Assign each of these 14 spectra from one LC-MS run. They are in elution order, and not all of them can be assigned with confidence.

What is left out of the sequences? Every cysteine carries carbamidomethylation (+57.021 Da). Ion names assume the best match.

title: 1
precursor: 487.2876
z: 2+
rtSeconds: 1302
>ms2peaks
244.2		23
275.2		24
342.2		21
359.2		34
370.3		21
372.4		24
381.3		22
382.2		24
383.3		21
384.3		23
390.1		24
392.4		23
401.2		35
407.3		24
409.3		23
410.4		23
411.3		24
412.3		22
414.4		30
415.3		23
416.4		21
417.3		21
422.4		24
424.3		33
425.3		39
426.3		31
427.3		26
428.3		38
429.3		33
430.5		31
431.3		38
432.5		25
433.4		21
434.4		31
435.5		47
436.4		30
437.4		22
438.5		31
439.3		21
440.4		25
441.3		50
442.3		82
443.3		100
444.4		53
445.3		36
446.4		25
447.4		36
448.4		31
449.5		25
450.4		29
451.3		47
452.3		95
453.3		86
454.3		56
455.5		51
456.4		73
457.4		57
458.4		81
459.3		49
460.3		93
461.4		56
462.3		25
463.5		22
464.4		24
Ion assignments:
275.2  y2
390.1  y3
Sequences that fit:
1. LTQQLDKK: 35%

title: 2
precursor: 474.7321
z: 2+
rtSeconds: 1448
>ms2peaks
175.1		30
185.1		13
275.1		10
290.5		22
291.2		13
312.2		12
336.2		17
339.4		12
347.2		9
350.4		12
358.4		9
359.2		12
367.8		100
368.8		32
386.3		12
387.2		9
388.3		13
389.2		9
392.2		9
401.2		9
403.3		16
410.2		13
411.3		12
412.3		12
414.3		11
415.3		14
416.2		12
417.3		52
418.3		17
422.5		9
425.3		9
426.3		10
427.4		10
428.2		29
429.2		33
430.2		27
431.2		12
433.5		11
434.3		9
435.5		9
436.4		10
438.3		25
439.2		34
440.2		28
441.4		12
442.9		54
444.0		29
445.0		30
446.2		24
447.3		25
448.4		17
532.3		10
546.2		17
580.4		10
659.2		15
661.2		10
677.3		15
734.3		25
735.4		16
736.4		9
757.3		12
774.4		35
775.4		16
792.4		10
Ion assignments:
175.1  y1
403.3  y3
417.3  b3
418.3  b3 M+1
532.3  y4
546.2  b4
659.2  b5
661.2  y5
757.3  b6-NH3
774.4  b6
775.4  b6 M+1
792.4  y6
Sequences that fit:
1. RMEEIDR: 90%
Share of listed intensity explained: 20%
Bonds covered: 6 of 6
Stretches of unproven order: none

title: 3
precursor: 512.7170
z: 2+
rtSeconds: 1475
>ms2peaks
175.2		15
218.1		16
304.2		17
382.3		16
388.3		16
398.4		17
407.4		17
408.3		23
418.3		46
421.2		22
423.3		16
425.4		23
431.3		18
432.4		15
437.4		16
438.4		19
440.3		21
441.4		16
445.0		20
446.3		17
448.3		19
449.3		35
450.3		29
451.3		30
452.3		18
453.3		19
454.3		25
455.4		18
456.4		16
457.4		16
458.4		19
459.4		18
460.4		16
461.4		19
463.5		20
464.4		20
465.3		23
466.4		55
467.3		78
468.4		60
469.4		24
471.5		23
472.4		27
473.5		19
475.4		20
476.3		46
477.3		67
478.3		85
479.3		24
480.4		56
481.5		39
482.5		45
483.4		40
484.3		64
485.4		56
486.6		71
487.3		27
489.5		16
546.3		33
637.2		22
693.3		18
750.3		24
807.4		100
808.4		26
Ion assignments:
175.2  y1
218.1  b2
304.2  y2
418.3  y3
484.3  y8++
546.3  y4
693.3  y5
750.3  y6
807.4  y7
808.4  y7 M+1
Sequences that fit:
1. GCGGFQNER: 99%
Share of listed intensity explained: 19%
Bonds covered: 8 of 8
Stretches of unproven order: none

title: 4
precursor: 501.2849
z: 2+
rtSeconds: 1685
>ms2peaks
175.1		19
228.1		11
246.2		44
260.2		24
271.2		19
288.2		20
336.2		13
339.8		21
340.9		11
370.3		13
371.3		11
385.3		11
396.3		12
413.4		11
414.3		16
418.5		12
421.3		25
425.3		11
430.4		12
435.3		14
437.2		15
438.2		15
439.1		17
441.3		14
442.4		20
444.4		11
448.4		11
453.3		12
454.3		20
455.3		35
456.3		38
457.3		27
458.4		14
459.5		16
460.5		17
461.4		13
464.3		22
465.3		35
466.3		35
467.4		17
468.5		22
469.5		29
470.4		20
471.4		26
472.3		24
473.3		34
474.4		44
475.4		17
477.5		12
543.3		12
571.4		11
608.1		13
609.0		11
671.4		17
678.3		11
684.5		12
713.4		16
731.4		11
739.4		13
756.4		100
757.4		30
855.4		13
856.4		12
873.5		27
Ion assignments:
228.1  y2-H2O
246.2  y2
271.2  a3
396.3  b4-H2O
414.3  b4
739.4  b7-NH3
756.4  b7
757.4  b7 M+1
855.4  b8
873.5  y8
Sequences that fit:
1. KGIDQVDVK: 55%

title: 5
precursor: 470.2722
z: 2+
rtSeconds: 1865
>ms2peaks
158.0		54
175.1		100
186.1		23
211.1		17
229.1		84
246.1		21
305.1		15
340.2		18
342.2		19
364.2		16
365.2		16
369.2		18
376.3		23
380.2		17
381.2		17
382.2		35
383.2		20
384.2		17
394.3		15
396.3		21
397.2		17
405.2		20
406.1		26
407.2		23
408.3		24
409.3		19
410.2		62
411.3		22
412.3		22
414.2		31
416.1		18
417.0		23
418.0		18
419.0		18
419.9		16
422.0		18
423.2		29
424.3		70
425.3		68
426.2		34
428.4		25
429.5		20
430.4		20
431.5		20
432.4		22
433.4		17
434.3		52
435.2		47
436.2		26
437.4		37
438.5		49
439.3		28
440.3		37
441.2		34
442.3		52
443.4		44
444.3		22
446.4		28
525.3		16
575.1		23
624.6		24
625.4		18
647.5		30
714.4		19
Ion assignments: none
Sequences that fit: none found

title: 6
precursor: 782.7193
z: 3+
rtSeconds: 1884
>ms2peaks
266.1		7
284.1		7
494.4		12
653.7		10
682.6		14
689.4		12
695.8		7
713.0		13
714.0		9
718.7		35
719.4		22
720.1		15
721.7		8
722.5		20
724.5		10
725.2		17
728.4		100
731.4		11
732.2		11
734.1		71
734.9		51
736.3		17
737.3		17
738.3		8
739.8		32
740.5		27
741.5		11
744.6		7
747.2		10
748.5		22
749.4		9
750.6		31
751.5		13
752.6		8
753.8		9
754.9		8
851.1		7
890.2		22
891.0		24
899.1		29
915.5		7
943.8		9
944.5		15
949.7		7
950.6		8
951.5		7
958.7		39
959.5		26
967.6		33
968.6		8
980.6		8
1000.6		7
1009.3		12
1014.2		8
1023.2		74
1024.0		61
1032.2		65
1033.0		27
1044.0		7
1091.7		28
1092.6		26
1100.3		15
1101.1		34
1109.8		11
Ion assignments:
266.1  y2-H2O
284.1  y2
689.4  y11++
728.4  b12++
736.3  y6
753.8  y12++
890.2  b15-H2O++
899.1  b15++
958.7  b16-H2O++
967.6  b16++
1023.2  b17-H2O++
1032.2  b17++
1044.0  y17-H2O++
1091.7  b18-H2O++
1109.8  y18++
Sequences that fit:
1. QLEELRAENEELRGEHEHK: 85%
Share of listed intensity explained: 35%
Bonds covered: 8 of 18
Stretches of unproven order: L2-A7, N9-L12, G14-E15, H18-K19

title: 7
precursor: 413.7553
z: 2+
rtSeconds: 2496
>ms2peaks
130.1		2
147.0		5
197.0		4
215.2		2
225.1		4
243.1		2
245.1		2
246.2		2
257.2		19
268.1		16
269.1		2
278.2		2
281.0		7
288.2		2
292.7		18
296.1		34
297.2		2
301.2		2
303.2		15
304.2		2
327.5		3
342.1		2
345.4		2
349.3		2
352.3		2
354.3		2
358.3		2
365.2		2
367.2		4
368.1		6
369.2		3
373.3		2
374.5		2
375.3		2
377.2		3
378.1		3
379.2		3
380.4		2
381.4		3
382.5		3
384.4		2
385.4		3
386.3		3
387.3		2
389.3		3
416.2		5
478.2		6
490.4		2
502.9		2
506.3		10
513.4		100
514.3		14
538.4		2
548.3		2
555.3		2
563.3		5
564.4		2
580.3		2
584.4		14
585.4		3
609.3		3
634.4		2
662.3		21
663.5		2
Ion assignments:
130.1  y1-NH3
147.0  y1
225.1  b2-H2O
257.2  y5++
292.7  y6++
296.1  b3-H2O
303.2  y3
416.2  y4
506.3  b5-H2O
513.4  y5
514.3  y5 M+1
563.3  b6-H2O
564.4  b6-H2O M+1
584.4  y6
585.4  y6 M+1
662.3  b7-H2O
663.5  b7-H2O M+1
Sequences that fit:
1. ELAPLGVK: 99%
Share of listed intensity explained: 67%
Bonds covered: 5 of 7
Stretches of unproven order: E1-L2, G6-V7

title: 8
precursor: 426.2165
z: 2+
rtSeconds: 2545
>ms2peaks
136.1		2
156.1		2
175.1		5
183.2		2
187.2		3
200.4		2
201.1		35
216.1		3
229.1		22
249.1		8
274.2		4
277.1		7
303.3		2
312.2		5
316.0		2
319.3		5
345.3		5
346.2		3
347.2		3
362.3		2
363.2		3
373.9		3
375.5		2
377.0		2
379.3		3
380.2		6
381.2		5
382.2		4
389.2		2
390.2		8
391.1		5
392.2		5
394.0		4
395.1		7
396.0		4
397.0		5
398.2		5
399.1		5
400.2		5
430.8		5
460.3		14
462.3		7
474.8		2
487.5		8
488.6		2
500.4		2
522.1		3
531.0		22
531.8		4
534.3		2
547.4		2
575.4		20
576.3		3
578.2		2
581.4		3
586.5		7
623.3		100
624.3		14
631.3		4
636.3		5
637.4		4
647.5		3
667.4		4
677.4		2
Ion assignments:
136.1  imm(Y)
175.1  y1
201.1  a2
229.1  b2
274.2  y2
345.3  y3
460.3  y4
578.2  b5
623.3  y5
624.3  y5 M+1
677.4  b6
Sequences that fit:
1. DIYDAVR: 70%

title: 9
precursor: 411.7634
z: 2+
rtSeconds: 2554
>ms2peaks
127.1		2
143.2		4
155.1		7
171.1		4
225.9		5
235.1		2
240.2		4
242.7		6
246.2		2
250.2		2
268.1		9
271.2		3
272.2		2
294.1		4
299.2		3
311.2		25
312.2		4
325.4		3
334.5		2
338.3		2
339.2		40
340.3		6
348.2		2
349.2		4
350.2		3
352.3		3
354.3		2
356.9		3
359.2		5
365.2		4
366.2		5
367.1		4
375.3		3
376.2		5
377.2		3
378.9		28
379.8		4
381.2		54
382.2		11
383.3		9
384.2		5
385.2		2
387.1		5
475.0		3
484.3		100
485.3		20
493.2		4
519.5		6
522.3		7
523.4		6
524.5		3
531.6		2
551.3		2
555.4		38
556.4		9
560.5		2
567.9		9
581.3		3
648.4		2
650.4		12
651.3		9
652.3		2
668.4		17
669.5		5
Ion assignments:
127.1  a2
155.1  b2
240.2  a3
250.2  b3-H2O
268.1  b3
311.2  a4
339.2  b4
484.3  y4
485.3  y4 M+1
555.4  y5
556.4  y5 M+1
648.4  b7
668.4  y6
669.5  y6 M+1
Sequences that fit:
1. GPLAPIVR: 95%
Share of listed intensity explained: 50%
Bonds covered: 4 of 7
Stretches of unproven order: G1-P2, P5-V7

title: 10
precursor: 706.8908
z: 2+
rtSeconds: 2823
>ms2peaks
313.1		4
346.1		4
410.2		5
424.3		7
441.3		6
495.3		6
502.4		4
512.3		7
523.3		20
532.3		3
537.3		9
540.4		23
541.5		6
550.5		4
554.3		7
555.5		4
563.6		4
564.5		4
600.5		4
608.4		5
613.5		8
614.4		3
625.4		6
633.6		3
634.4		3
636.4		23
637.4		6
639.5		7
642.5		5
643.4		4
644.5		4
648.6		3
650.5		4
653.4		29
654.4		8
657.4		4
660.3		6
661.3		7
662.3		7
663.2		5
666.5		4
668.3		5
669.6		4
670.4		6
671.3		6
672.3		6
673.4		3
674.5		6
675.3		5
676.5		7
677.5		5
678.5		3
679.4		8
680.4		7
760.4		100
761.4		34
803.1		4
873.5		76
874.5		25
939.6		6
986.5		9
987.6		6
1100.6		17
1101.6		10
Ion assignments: none
Sequences that fit: no confident match

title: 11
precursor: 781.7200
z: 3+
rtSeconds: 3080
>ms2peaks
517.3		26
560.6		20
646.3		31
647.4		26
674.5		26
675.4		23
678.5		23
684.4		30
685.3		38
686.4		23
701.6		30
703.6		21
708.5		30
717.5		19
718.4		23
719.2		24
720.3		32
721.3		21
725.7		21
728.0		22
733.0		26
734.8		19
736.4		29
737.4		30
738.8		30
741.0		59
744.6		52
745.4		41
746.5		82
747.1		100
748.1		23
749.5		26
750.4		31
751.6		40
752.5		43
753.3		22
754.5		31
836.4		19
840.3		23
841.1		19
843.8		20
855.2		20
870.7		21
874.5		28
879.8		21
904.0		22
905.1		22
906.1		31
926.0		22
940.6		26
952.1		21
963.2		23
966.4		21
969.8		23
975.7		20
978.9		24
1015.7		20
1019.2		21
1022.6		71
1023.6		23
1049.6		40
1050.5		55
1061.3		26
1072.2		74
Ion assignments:
517.3  y5
646.3  y6
874.5  y8
978.9  y18++
1022.6  y19++
1072.2  y20++
Sequences that fit:
1. VTVSFAPHLEATSEEVEVEGGR: 95%
Share of listed intensity explained: 13%
Bonds covered: 6 of 21
Stretches of unproven order: V1-T2, F5-E14, E15-V16, V18-R22

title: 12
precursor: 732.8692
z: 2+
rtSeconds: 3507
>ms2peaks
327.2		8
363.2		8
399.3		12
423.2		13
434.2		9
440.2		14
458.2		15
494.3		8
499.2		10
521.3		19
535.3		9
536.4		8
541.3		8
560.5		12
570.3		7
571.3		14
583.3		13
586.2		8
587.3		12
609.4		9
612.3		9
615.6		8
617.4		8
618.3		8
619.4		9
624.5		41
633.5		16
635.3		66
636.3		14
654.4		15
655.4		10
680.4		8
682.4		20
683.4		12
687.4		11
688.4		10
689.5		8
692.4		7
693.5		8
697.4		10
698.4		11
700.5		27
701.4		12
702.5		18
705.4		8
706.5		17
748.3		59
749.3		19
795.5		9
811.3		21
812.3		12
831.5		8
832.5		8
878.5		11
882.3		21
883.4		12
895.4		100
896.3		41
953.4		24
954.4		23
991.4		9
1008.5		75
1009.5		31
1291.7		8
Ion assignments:
399.3  b4
423.2  y3
583.3  b6
609.4  y5
654.4  b7
811.3  y7
812.3  y7 M+1
882.3  y8
883.4  y8 M+1
953.4  y9
Sequences that fit:
1. DVALIAASDDAFTR: 90%
Share of listed intensity explained: 14%
Bonds covered: 6 of 13
Stretches of unproven order: D1-L4, S8-D9, D10-A11, F12-R14

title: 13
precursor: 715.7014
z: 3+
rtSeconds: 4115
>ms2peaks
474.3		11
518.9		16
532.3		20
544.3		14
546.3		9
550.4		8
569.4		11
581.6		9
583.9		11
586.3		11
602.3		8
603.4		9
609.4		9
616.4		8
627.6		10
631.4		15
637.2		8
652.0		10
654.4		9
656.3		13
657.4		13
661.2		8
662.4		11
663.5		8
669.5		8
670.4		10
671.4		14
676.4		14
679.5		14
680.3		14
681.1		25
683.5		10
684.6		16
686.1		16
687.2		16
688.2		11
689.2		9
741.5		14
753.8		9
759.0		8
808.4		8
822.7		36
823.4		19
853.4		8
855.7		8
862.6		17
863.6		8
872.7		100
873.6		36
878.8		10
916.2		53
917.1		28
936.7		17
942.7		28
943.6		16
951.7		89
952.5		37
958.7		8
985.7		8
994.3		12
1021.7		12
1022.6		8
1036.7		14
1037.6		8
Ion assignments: none
Sequences that fit: no reliable match

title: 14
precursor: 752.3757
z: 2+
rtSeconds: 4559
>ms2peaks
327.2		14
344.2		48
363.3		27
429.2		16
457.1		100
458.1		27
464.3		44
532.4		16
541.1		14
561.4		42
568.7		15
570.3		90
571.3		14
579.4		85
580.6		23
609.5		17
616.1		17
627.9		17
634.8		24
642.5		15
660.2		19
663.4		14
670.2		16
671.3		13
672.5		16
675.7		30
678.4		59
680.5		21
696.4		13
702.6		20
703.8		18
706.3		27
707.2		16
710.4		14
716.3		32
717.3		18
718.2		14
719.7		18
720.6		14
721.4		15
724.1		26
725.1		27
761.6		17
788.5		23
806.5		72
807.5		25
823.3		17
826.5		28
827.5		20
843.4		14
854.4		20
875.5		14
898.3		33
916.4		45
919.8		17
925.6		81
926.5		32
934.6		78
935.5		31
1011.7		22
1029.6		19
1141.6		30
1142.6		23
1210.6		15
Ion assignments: none
Sequences that fit: unknown

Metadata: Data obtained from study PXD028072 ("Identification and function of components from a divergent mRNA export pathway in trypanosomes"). The sample was taken from Trypanosoma cruzi Dm28c. Sample details: strain: Dm28c; genotype: wild type. Enzyme used for proteolysis: trypsin. Instrument = LTQ Orbitrap XL ETD. MS2 resolution: low (0.5 m/z tolerance).